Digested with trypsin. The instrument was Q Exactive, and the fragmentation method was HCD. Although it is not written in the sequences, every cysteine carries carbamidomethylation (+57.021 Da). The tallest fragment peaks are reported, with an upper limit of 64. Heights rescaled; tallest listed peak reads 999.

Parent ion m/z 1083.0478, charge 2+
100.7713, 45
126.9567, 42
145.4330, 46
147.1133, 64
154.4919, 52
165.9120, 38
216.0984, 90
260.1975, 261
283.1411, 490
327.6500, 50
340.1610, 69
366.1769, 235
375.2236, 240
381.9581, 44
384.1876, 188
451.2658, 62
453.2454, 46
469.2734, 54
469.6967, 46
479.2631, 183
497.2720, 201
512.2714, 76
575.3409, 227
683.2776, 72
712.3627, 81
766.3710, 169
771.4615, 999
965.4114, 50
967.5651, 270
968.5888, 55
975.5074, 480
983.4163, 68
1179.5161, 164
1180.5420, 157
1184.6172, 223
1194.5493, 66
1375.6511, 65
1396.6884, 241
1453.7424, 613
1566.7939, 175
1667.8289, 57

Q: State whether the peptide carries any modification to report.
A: No.

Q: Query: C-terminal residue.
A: Lysine [K].

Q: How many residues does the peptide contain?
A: The peptide is 21 residues long.

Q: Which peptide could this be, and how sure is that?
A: SQPGQTIGPDGCPVPVSIDLK
Estimated confidence: 0.99

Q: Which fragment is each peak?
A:
  147.11 y1
  216.10 b2
  260.20 y2
  283.14 internal-QPG
  375.22 y3
  384.19 internal-PGQT
  497.27 internal-PGQTI
  512.27 internal-PVSID
  575.34 y5
  712.36 b7
  771.46 y7
  975.51 y19^2+
  1184.62 y11
  1453.74 y14

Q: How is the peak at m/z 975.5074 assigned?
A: m/z 975.5074 is identified as y19^2+, representing the last 19 residues (PGQTIGPDGCPVPVSIDLK), charge 2+.

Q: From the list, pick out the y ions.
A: y1, y2, y3, y5, y7, y11, y14 and y19.